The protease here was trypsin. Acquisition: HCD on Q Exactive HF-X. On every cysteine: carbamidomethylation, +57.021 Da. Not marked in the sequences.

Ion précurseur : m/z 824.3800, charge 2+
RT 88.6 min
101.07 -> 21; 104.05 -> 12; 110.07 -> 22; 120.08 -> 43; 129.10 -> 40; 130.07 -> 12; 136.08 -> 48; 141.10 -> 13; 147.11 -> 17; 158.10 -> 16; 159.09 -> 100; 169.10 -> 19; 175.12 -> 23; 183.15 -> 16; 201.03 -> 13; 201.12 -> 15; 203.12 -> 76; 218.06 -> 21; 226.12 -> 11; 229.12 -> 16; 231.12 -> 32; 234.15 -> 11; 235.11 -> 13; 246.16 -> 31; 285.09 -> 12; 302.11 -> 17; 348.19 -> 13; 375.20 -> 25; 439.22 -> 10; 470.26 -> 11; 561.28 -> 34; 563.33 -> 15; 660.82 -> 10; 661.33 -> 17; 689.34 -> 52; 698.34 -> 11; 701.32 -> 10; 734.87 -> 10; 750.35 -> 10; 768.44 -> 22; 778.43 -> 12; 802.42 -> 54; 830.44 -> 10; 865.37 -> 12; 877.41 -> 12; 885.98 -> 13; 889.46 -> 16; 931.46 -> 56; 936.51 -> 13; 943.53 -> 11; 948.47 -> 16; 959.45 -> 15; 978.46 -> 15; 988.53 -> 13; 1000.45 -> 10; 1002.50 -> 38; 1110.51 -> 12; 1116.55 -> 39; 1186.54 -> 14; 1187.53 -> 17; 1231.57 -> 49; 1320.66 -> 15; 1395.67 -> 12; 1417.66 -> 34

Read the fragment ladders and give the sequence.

Precursor m/z = 824.3800, charge = 2+, neutral mass = 1646.745 Da.

With water plus a proton (19.018) as the starting point, the y ladder from the C-terminus reads:
y1 175.12: +156.10 = R
y2 246.16: +71.04 = A
y3 375.20: +129.04 = E
y4 561.28: +186.08 = W
y5 689.34: +128.06 = Q
y6 802.42: +113.08 = L/I
y7 931.46: +129.04 = E
y8 1002.50: +71.04 = A
y9 1116.55: +114.05 = N
y10 1231.57: +115.02 = D
y11 1417.66: +186.09 = W
Step from the final y ion to the whole peptide (MH+): 230.09 = maybe E + T, or M + V; order not shown

So far the sequence reads [230.09]WDNAELQWEAR, with masses in place of the unread parts. Mass does not tell L from I, so L stands for either.

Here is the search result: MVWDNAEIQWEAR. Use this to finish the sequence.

MV accounts for the 230.09 gap (calc. 230.109).
Its calculated mass is 1646.751 Da, and the precursor gives 1646.745.

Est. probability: 0.90
What each peak is: 101.07 (immonium Q) | 104.05 (immonium M) | 159.09 (immonium W) | 175.12 (y1+) | 203.12 (a2+) | 231.12 (b2+) | 246.16 (y2+) | 302.11 (int(WD)) | 375.20 (y3+) | 561.28 (y4+) | 689.34 (y5+) | 750.35 (y12-NH3++) | 802.42 (y6+) | 931.46 (y7+) | 1002.50 (y8+) | 1116.55 (y9+) | 1231.57 (y10+) | 1417.66 (y11+)